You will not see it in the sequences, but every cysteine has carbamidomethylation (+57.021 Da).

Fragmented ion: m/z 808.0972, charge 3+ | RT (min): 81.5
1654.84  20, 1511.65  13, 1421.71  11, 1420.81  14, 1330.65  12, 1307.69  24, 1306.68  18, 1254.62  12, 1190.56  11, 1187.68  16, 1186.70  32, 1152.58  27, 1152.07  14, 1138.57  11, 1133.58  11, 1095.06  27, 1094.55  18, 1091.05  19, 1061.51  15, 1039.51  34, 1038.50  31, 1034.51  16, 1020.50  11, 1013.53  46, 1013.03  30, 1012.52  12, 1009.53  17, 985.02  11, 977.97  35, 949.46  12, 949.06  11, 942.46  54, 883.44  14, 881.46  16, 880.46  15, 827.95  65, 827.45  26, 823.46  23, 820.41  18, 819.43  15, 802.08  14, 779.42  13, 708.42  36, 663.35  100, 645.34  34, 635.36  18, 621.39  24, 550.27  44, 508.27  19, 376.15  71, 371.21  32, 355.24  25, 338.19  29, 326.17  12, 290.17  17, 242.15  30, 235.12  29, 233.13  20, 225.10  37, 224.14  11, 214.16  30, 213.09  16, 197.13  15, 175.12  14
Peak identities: y1 +R at 175.12, y5 at 621.39, y6 +S at 708.42, y7 +D at 823.46, y8 +W at 1009.53, y9 +E at 1138.57, y12 +EED at 1511.65, y13++ +K at 820.41, y15++ +PF at 942.46, y16++ +A at 977.97, y17++ +I at 1034.51, y18++ +L at 1091.05, b2 +QL at 242.15, b3 +L at 355.24, b2-H2O at 224.14, a2 at 214.16, p-H2O+++ at 802.08
Proposed peptide: QLLIAPFKEEDEWDSPHIVR, very high
Chemical formula: C111H168N28O33 | Monoisotopic mass: 2421.2329 Da | Precursor error: +15.2 ppm | Matched intensity: 25% | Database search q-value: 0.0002 | Protein match: Prolyl 4-hydroxylase subunit alpha-2 (P4HA2, O15460) | Position in protein: 321-340 | Organism: Homo sapiens | Cleavage: one end was not made by the enzyme | Residues the ladder does not order: Q1-L2, P6-F7, E9-D11, P16-V19

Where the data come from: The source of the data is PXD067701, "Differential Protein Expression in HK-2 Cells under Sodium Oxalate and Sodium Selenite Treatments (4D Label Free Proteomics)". Taxonomy: Homo sapiens. Sample details: strain: HK-2; material: cells; treatment: sodium oxalate. Enzyme: trypsin. Setup: Q Exactive, HCD.